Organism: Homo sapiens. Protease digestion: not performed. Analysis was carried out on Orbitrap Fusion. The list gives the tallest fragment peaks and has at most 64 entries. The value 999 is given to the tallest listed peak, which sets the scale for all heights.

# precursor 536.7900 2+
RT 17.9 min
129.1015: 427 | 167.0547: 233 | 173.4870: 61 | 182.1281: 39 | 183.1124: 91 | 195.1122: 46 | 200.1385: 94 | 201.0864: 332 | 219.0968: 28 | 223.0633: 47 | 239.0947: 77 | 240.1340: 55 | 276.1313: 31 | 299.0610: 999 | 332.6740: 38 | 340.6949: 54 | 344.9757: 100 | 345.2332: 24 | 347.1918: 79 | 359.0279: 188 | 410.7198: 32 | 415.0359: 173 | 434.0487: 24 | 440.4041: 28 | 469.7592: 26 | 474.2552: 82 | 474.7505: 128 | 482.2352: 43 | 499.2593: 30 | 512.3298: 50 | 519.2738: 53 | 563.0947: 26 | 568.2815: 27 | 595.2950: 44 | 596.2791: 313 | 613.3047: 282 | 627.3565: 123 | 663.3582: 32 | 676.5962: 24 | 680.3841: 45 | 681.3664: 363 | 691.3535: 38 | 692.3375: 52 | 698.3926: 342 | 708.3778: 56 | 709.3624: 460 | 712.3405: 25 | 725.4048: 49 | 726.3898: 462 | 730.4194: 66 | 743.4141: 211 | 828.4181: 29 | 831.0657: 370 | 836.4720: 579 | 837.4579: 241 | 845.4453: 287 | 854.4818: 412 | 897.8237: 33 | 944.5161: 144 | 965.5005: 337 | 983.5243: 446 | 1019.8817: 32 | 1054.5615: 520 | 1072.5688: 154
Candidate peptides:
- QVDRNIKEA 99%
Chemical formula: C44H77N15O16; Explained intensity: 48%; Bond coverage: 8 of 8; Protein match: Non-POU domain-containing octamer-binding protein (NONO, Q15233); Location: 284-292; Order not fixed by the main ion series: none
What each peak is:
- y2, 219.0968
- y3, 347.1918
- y6, 730.4194
- y7, 845.4453
- y8, 944.5161
- b4, 499.2593
- b5, 613.3047
- b6, 726.3898
- b7, 854.4818
- b8, 983.5243
- y2-H2O, 201.0864
- y7-NH3, 828.4181
- b4-NH3, 482.2352
- b5-H2O, 595.2950
- b5-NH3, 596.2791
- b6-H2O, 708.3778
- b6-NH3, 709.3624
- b7-H2O, 836.4720
- b7-NH3, 837.4579
- a2, 200.1385
- a6, 698.3926
- p, 1072.5688
- int(RNIK), 512.3298